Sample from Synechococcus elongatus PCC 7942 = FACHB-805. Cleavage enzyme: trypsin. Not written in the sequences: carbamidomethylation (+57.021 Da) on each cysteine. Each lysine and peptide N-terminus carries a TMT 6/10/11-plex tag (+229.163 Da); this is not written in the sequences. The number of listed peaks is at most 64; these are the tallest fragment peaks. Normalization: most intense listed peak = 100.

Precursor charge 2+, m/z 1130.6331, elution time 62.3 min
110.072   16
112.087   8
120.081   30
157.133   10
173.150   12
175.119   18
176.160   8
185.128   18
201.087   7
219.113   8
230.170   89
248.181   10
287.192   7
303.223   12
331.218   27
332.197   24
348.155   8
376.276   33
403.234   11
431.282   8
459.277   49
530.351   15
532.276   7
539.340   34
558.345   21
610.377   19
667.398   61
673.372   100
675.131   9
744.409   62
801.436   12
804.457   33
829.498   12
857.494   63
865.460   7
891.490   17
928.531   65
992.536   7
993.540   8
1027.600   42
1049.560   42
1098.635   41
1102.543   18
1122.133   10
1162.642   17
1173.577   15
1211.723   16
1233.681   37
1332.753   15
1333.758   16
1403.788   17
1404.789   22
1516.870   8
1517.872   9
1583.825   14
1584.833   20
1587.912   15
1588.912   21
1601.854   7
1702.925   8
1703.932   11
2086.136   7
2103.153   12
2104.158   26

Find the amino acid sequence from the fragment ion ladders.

Given a precursor m/z of 1130.6331 and a charge of 2+, the neutral mass equals 2259.252 Da.

Take water plus a proton (19.018) as the start and read the y series from the C-terminus:
y1 376.276: +357.258 = K(+229.16)
y2 539.340: +163.064 = Y
y3 610.377: +71.037 = A
y4 667.398: +57.021 = G
y5 804.457: +137.059 = H
y6 891.490: +87.033 = S
y7 992.536: +101.046 = T
y8 1049.560: +57.024 = G
y9 1162.642: +113.082 = L/I
y10 1233.681: +71.039 = A
y11 1332.753: +99.072 = V
y12 1403.788: +71.035 = A
y13 1516.870: +113.082 = L/I
y14 1587.912: +71.042 = A
y15 1702.925: +115.013 = D
Last y ion to whole peptide (MH+): 557.33 = an unresolved gap

The b ladder begins at 1.007 (a proton) and is read from the N-terminus:
b1 331.218: +330.211 = T with the terminal +229.16
b2 459.277: +128.059 = Q
b3 558.345: +99.068 = V
b4 673.372: +115.027 = D
b5 744.409: +71.037 = A
b6 857.494: +113.085 = L/I
b7 928.531: +71.037 = A
b8 1027.600: +99.069 = V
b9 1098.635: +71.035 = A
b10 1211.723: +113.088 = L/I

Spectrum assigned to TQVDALAVAIGTSHGAYK (calc. 2259.263 Da). These steps cannot tell L from I.

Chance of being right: 99%
Assignments: [(110.072, "imm(H)"), (157.133, "internal-AL-28"), (185.128, "internal-AL"), (230.170, "tag ion"), (303.223, "a1"), (331.218, "b1"), (376.276, "y1"), (431.282, "a2"), (459.277, "b2"), (530.351, "a3"), (539.340, "y2"), (558.345, "b3"), (610.377, "y3"), (667.398, "y4"), (673.372, "b4"), (744.409, "b5"), (804.457, "y5"), (829.498, "a6"), (857.494, "b6"), (891.490, "y6"), (928.531, "b7"), (992.536, "y7"), (993.540, "y7 iso1"), (1027.600, "b8"), (1049.560, "y8"), (1098.635, "b9"), (1122.133, "precursor-17^2+"), (1162.642, "y9"), (1211.723, "b10"), (1233.681, "y10"), (1332.753, "y11"), (1333.758, "y11 iso1"), (1403.788, "y12"), (1404.789, "y12 iso1"), (1516.870, "y13"), (1517.872, "y13 iso1"), (1587.912, "y14"), (1588.912, "y14 iso1"), (1702.925, "y15"), (1703.932, "b16-18")]